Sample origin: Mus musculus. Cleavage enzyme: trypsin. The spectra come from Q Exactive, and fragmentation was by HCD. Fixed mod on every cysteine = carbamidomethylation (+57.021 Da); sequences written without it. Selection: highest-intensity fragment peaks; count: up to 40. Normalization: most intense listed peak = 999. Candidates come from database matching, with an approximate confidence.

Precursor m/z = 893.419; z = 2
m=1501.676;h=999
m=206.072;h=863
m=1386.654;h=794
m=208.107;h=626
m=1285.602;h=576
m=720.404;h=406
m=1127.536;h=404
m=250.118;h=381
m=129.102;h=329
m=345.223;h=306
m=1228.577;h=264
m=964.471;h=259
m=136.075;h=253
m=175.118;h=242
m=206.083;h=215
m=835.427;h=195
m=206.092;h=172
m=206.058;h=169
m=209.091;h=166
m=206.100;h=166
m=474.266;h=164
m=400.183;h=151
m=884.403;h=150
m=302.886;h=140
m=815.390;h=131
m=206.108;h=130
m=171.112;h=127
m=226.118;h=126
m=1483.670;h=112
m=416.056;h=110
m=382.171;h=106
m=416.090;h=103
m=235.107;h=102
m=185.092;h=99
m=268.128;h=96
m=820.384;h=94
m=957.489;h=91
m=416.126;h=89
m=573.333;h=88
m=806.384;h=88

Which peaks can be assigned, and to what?
  136.08 imm Y
  171.11 internal GL
  175.12 y1
  268.13 b2-NH3
  345.22 y3
  382.17 b3-H2O
  400.18 b3
  474.27 y4
  573.33 y5
  720.40 y6
  806.38 y14-H2O++
  815.39 y14++
  835.43 y7
  884.40 parent-H2O++
  964.47 y8
  1127.54 y9
  1228.58 y10
  1285.60 y11
  1386.65 y12
  1483.67 y13-H2O
  1501.68 y13

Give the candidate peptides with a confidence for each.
{"[Acetyl]-NKDTGTYEDFVEGLR": "95%"}

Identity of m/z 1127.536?
m/z 1127.536 is due to y9, that is, the last 9 residues (YEDFVEGLR), charge 1+.

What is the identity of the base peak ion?
Assignment for m/z 1501.676: y13, i.e. the last 13 residues (DTGTYEDFVEGLR), charge 1+.

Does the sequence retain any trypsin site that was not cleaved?
1 left uncut: after K2.